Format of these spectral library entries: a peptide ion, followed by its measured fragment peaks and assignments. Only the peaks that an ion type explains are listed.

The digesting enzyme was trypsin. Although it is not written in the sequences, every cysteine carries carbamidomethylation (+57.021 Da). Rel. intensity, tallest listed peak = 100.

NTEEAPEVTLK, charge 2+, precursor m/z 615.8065
198.082 / 5% b_2-H2O+
328.111 / 7% b_3-NH3+
343.703 / 8% y_6++
345.131 / 22% b_3+
361.238 / 23% y_3+
427.211 / 13% int PEVT
456.169 / 11% b_4-H2O+
457.151 / 7% b_4-NH3+
460.307 / 9% y_4+
474.174 / 22% b_4+
527.206 / 6% b_5-H2O+
528.182 / 7% b_5-NH3+
545.210 / 17% b_5+
606.807 / 30% p-H2O++
686.403 / 100% y_6+
757.442 / 57% y_7+
868.470 / 25% y_8-H2O+
886.487 / 49% y_8+
1015.532 / 20% y_9+
Match probability: 99%

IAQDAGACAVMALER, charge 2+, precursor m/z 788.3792
244.092 / 5% int QD
313.183 / 7% b_3+
360.127 / 3% int AGAC
386.161 / 8% int AQDA
417.238 / 8% y_3+
428.207 / 7% b_4+
471.252 / 4% y_4-NH3+
481.236 / 4% b_5-H2O+
488.278 / 17% y_4+
499.245 / 18% b_5+
528.276 / 3% a_6+
556.265 / 5% b_6+
609.292 / 2% b_7-H2O+
619.317 / 21% y_5+
627.298 / 5% b_7+
718.395 / 5% y_6+
731.835 / 3% y_14++
949.454 / 19% y_8+
957.453 / 5% b_10+
1020.492 / 6% y_9+
1077.514 / 22% y_10+
1148.557 / 8% y_11+
1263.574 / 5% y_12+
1373.626 / 9% y_13-H2O+
1391.626 / 25% y_13+
1575.752 / 100% p+
Match probability: 99%

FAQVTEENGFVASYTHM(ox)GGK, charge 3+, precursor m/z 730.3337
319.172 / 6% a_3+
347.166 / 60% b_3+
408.183 / 5% y_4+
418.242 / 8% a_4+
446.232 / 29% b_4+
484.218 / 8% y_9++
484.716 / 9% y_9++ iso1
533.746 / 7% y_10++
545.248 / 18% y_5+
635.788 / 8% y_12++
676.327 / 7% b_6+
809.361 / 12% y_7+
896.390 / 24% y_8+
967.426 / 16% y_9+
977.437 / 25% y_18-NH3++
1066.485 / 13% y_10+
1293.598 / 13% b_12+
1384.632 / 9% y_13+
1513.656 / 34% y_14+
1624.703 / 10% y_15-H2O+
1642.706 / 41% y_15+
1726.739 / 19% y_16-NH3+
1743.759 / 100% y_16+
1824.818 / 13% y_17-H2O+
1842.824 / 81% y_17+
1970.887 / 57% y_18+
2041.933 / 10% y_19+
2188.980 / 53% p+
Match probability: 99%

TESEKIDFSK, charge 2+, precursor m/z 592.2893
300.121 / 1% b_3-H2O+
496.232 / 2% y_4+
532.757 / 3% y_9-H2O++
583.289 / 3% p-H2O++
609.324 / 1% y_5+
688.346 / 5% b_6+
737.411 / 6% y_6+
803.364 / 4% b_7+
935.476 / 1% y_8-H2O+
953.486 / 18% y_8+
1065.502 / 1% y_9-NH3+
1183.572 / 100% p+
Match probability: 99%